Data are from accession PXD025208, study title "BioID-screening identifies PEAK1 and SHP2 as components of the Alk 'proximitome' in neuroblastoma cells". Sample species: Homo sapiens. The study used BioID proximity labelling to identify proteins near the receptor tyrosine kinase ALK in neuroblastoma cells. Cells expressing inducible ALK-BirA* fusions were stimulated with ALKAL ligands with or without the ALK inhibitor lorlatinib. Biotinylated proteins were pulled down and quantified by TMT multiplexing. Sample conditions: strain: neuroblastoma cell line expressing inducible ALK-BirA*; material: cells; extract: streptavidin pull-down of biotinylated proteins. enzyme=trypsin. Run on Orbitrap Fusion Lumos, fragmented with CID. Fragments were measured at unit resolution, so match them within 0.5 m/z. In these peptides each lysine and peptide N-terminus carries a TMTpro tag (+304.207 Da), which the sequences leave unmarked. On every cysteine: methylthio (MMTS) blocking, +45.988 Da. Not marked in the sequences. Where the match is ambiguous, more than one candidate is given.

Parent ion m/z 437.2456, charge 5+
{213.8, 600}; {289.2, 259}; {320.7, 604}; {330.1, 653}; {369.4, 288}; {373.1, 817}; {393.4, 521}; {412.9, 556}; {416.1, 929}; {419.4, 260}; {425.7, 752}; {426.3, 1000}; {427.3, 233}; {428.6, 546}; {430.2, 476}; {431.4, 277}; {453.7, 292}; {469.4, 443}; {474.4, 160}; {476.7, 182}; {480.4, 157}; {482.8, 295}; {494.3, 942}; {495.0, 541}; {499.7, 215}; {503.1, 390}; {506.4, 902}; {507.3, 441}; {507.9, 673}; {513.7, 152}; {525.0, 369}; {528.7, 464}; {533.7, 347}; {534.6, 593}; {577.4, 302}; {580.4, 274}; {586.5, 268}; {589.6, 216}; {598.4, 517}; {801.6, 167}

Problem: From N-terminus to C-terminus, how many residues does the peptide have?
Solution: A total of 13 residues.

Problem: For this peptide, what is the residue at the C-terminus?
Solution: The residue is arginine (R).

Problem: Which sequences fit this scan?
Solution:
  KLHEELSSSHHNR, 0.99

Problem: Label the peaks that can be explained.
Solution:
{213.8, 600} n/a; {289.2, 259} y2; {320.7, 604} n/a; {330.1, 653} n/a; {369.4, 288} y6²⁺ or b1²⁺; {373.1, 817} n/a; {393.4, 521} n/a; {412.9, 556} y7²⁺; {416.1, 929} n/a; {419.4, 260} n/a; {425.7, 752} n/a; {426.3, 1000} y3; {427.3, 233} y3+i; {428.6, 546} n/a; {430.2, 476} n/a; {431.4, 277} n/a; {453.7, 292} b6³⁺; {469.4, 443} y8²⁺; {474.4, 160} n/a; {476.7, 182} n/a; {480.4, 157} n/a; {482.8, 295} y12³⁺ or b7³⁺; {494.3, 942} b3²⁺; {495.0, 541} n/a; {499.7, 215} n/a; {503.1, 390} n/a; {506.4, 902} n/a; {507.3, 441} n/a; {507.9, 673} n/a; {513.7, 152} n/a; {525.0, 369} n/a; {528.7, 464} n/a; {533.7, 347} y9²⁺; {534.6, 593} n/a; {577.4, 302} n/a; {580.4, 274} n/a; {586.5, 268} b10³⁺; {589.6, 216} n/a; {598.4, 517} y10²⁺; {801.6, 167} b9-H2O²⁺

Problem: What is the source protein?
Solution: Corepressor interacting with RBPJ 1 (CIR1, Q86X95), residues 317 to 329.

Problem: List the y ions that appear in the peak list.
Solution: y2, y3, y7, y8, y9 and y10.

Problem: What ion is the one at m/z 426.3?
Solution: The signal at m/z 426.3 is annotated y3: the last 3 residues (HNR), charge 1+.

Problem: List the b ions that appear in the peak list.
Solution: b3, b6 and b10.